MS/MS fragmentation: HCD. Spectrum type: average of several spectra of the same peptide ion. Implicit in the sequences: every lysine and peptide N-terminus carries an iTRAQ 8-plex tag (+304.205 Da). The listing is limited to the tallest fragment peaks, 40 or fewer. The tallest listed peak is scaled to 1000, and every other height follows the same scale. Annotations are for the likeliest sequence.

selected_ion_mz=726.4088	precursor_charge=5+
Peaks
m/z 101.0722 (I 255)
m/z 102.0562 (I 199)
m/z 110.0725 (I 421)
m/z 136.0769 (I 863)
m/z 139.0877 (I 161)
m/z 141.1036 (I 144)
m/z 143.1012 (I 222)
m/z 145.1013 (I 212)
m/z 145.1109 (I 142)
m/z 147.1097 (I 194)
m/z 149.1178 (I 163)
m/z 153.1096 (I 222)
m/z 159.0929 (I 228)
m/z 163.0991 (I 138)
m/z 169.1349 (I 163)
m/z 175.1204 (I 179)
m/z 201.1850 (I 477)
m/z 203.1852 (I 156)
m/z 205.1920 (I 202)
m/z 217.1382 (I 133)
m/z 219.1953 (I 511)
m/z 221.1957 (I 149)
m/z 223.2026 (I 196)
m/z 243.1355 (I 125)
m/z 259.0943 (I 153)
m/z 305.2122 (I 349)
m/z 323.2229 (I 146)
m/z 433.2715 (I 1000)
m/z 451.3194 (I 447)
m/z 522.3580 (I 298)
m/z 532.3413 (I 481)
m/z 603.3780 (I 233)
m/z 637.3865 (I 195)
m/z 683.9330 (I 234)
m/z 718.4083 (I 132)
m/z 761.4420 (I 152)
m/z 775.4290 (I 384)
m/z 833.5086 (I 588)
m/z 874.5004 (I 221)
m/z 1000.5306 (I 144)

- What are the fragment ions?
  451.3194: y1 | 522.3580: y2 | 637.3865: y3 | 833.5086: y5 | 683.9330: y7^2 | 433.2715: b1 | 532.3413: b2 | 603.3780: b3 | 718.4083: b4 | 775.4290: b5 | 874.5004: b6 | 1000.5306: b16^2 | 101.0722: immonium Q | 102.0562: immonium E | 110.0725: immonium H | 136.0769: immonium Y | 305.2122: tag ion

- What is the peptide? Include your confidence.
  1. QVAN(+0.98)GVVDAFVHTVEQYVTKPVDAK - 99%

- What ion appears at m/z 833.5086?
  mz=833.5086; ion=y5; description=the last 5 residues (PVDAK), charge 1+